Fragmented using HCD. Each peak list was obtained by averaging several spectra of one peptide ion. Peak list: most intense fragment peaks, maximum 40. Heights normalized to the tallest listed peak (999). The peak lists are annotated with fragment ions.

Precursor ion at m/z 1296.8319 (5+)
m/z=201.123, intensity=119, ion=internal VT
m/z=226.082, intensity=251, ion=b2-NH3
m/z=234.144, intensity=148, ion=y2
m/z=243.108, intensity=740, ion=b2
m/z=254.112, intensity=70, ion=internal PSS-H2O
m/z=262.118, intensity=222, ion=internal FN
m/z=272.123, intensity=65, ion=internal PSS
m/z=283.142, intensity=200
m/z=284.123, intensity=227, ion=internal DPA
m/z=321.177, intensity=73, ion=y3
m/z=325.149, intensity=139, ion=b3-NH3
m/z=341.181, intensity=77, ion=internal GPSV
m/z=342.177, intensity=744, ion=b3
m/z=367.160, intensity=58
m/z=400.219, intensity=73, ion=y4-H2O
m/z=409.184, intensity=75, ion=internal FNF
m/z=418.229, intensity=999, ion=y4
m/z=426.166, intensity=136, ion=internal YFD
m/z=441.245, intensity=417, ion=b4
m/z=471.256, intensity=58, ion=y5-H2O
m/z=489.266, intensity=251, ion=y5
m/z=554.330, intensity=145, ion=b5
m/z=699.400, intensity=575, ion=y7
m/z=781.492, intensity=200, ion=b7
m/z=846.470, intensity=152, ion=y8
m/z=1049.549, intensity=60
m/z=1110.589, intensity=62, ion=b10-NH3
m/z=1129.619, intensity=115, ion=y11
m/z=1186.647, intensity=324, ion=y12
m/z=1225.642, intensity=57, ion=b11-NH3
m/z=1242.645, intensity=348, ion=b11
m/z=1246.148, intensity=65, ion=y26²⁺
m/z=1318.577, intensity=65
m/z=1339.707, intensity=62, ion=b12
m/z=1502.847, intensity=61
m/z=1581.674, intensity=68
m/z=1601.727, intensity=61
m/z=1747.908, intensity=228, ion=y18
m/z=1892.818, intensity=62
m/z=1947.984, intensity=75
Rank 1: NQVVLKVTNMDPADTATYYC[+57.0215]ARDMIFNFYFDVWGQGTTVTVSSASTKGPSVFPLAPSSK
Confidence: very likely
Other contenders: n/a
Modified residues: carbamidomethylation on C20; Theoretical neutral mass: 6479.1229 Da; Explained intensity: 91%; Bond coverage: 17 of 58; Residues the ladder does not order: N1-Q2, K6-V7, T8-D11, A13-W33, G34-V41, S42-K47, P49-V51, P53-L54, S58-K59